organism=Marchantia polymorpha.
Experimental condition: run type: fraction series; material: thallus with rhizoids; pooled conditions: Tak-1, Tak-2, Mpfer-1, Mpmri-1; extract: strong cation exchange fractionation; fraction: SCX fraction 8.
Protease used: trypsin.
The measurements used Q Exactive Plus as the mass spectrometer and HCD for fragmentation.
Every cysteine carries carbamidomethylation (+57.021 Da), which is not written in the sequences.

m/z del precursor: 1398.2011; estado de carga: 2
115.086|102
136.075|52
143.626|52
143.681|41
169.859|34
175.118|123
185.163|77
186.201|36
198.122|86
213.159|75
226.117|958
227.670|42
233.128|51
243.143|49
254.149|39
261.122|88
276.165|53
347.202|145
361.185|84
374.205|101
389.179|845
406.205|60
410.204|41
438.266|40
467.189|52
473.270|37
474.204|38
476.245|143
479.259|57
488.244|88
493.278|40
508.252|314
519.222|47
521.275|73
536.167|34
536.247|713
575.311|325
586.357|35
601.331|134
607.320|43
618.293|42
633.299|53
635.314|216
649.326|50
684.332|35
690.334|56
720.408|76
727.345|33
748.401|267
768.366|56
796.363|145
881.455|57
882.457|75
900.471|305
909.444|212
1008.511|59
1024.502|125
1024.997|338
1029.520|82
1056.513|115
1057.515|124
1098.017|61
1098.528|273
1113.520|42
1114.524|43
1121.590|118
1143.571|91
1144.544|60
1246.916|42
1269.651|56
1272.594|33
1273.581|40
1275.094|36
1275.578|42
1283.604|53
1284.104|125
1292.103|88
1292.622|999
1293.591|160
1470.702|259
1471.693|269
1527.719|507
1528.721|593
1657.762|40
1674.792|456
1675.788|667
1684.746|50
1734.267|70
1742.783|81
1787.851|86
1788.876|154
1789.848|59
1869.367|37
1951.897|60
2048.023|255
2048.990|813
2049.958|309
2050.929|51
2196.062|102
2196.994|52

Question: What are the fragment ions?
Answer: y1 +R 175.118, y2 +T 276.165, y3 +A 347.202, y4 +E 476.245, y5 +V 575.311, y6 +D 690.334, y8 +PL 900.471, y9 +E 1029.520, y10 +N 1143.571, y11 +E 1272.594, y13 +PT 1470.702, y14 +G 1527.719, y15 +F 1674.792, y16 +I 1787.851, y18++ +PY 1024.502, y19++ +F 1098.017, y22++ +PQY 1292.103, b2 +VI 213.159, b4 +PQ 438.266, b5 +Y 601.331, b6 +F 748.401, b8 +PY 1008.511, b9 +I 1121.590, y8-H2O 882.457, y13-NH3++ 727.345, y15-NH3 1657.762, y22-NH3++ 1283.604, a2 185.163, a6 720.408, int(PYI) 374.205, int(PQY) 389.179, int(FPYI) 521.275, int(PQYF) 536.247, int(PQYFP) 633.299, int(PQYFPY) 796.363, immonium Y 136.075, y22-NH3++ isotope 1284.104, y13 isotope 1471.693, y14 isotope 1528.721, y15 isotope 1675.788

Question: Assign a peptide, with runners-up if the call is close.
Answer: VIPQYFPYIFGPTENEPLDVEATR, 99%

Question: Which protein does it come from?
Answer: 5-oxoprolinase (AXG93_4666s1210, A0A176W262), residues 412 to 435.

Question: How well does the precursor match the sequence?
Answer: The m/z calculates to 1398.2000, so the error is +0.8 ppm.

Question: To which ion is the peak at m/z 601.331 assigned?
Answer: The ion at m/z 601.331 is b5, corresponding to the first 5 residues (VIPQY), charge 1+.

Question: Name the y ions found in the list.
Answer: y1, y2, y3, y4, y5, y6, y8, y9, y10, y11, y13, y14, y15, y16, y18, y19 and y22.